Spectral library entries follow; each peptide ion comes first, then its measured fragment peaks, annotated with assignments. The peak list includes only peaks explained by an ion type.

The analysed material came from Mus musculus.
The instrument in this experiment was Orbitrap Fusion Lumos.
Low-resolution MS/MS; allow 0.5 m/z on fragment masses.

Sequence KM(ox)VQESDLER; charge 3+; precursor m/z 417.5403
157.07/109 "y1-H2O";158.09/147 "y1-NH3";175.15/999 "y1";259.11/84 "b2-NH3";276.19/159 "b2";287.12/193 "y2-NH3";
304.15/361 "y2";375.20/144 "b3";400.19/243 "y3-NH3";532.17/297 "y4";533.18/130 "y4 13C";619.30/165 "y5";
620.27/78 "y5 13C"
Posterior probability: 0.99